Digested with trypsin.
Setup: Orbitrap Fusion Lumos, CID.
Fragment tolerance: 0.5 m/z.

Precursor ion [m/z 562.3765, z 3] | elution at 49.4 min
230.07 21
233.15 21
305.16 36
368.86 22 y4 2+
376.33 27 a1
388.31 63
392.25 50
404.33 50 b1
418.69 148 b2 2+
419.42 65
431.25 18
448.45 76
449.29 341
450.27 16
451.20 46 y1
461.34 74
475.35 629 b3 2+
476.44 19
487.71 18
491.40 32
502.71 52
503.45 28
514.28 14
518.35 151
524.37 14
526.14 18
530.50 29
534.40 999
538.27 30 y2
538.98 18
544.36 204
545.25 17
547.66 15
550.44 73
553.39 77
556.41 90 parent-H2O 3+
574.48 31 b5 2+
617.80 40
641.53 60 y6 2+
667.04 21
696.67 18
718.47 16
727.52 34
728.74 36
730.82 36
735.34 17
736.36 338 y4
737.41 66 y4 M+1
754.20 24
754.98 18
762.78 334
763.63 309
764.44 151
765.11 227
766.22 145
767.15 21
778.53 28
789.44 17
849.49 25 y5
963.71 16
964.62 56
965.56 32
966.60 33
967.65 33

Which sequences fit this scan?
- (tmtpro)-VK(tmtpro)IPTSK(tmtpro) | 0.90

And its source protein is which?
HEAT repeat-containing protein 5A (HEATR5A, Q86XA9), residues 2016 to 2022.

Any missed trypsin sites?
Count: 1. Location: after K2.

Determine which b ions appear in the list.
b1, b2, b3 and b5.